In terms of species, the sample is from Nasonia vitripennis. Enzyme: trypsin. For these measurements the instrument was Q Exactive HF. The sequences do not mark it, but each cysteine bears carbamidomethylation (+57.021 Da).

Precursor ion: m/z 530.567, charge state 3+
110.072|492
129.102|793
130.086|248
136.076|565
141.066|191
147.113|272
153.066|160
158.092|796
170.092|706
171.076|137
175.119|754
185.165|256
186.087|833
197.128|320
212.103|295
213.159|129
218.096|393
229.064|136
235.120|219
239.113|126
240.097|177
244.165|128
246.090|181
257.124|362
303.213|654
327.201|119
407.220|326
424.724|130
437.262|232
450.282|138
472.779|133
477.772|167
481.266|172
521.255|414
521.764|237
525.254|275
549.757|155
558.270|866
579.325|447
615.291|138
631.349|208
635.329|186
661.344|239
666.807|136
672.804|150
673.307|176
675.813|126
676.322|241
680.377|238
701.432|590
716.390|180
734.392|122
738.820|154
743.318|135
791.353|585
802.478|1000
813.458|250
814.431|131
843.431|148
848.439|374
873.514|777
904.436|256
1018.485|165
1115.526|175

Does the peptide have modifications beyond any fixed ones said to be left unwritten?
The answer is no.

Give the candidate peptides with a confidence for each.
NMDNPNIDEEDKR (confidence 99%)

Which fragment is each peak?
558.270 y9(2+), 158.092 y1-NH3, 175.119 y1, 303.213 y2, 791.353 y6, 218.096 a2, 904.436 y7, 676.322 y5, 246.090 b2, 673.307 y11(2+) iso1, 1115.526 y9, 1018.485 y8, 549.757 y9-NH3(2+), 672.804 y11(2+), 615.291 y10(2+), 229.064 b2-NH3
Further peaks fit a co-eluting peptide: NAATGLDIKR (2+), giving 186.087 b2, 257.124 b3, 701.432 y6, 802.478 y7, 873.514 y8